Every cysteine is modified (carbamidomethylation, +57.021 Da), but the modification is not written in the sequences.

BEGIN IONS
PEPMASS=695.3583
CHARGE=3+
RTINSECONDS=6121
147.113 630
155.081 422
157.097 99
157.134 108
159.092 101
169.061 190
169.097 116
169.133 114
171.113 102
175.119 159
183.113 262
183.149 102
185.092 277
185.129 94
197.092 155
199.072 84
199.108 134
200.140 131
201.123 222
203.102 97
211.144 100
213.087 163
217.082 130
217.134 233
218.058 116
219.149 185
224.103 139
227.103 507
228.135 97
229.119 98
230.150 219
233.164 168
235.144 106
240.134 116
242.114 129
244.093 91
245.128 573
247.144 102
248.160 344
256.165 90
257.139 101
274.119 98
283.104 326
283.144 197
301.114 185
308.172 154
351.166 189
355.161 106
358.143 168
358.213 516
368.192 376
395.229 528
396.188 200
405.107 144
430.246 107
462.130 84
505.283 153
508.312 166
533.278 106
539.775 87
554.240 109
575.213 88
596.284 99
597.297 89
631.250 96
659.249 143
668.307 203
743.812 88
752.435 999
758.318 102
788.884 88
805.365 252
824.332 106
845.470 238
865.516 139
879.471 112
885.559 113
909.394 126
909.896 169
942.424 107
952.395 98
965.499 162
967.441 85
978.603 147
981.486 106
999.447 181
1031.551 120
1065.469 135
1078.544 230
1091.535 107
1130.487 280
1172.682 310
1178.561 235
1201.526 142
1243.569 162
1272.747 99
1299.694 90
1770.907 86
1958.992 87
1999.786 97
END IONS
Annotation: 147.113 = y1, 248.160 = y2, 395.229 = y3, 508.312 = y4, 752.435 = y6, 865.516 = y7, 978.603 = y8, 1172.682 = y10, 965.499 = y17^2, 155.081 = b2, 242.114 = b3, 788.884 = b15^2, 230.150 = y2-18, 224.103 = b3-18, 308.172 = int(GHL), 358.213 = int(IPF), 505.283 = int(PFIF)
Proposed peptide: GPSSESMHVGHLIPFIFTK
Estimated probability: 99%
Modified residues: none
Formula: C96H146N24O26S
Calculated mass: 2083.0561 Da
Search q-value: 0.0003
Taxon: Dicentrarchus labrax
Precursor neutral mass: 2083.053 Da
Residues whose order the peaks leave open: G1-P2, S4-V9, G10-H11, P14-F15

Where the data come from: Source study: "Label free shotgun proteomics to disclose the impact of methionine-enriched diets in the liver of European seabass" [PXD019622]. The sample originates from Dicentrarchus labrax. Sample details: material: liver; time: 85 days of feeding. The digesting enzyme was trypsin. Instrument for these spectra: Q Exactive.